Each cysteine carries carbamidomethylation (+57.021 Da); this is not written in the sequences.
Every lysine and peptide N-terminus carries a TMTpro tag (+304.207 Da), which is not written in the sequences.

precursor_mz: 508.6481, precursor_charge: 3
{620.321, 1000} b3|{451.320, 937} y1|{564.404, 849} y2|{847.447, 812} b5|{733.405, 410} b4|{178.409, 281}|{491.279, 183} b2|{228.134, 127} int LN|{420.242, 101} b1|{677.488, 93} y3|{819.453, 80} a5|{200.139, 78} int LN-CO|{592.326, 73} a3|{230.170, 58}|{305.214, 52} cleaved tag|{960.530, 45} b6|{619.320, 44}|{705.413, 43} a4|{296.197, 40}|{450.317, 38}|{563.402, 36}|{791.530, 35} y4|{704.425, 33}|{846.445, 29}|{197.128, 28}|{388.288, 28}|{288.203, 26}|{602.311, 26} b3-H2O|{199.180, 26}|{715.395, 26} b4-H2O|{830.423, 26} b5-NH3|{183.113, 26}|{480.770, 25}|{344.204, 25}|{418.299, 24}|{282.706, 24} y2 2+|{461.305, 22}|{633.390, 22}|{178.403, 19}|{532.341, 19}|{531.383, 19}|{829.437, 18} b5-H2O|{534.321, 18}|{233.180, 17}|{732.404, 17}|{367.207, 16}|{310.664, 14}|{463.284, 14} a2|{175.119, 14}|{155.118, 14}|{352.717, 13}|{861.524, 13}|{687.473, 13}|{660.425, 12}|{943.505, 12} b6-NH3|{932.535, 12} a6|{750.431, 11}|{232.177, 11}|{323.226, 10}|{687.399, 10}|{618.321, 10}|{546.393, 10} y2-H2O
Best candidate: DAELNILK (confidence 0.99)
Protein: Very large A-kinase anchor protein (CRYBG3, Q68DQ2); Protein positions: 1553-1560; Organism: Homo sapiens; Order not shown by the fragments: none

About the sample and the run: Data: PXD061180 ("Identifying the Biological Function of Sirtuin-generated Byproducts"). organism=Homo sapiens. Sample details: strain: HCT116; material: cell lysate; extract: soluble fraction after 48-58 °C heat gradient; multiplexed treatments: water control, O-acetyl-ADP-ribose, ADP-ribose, nicotinamide, NAD, AMP (1 mM each). The protease here was trypsin. MS instrument: Orbitrap Fusion Lumos | fragmentation: HCD.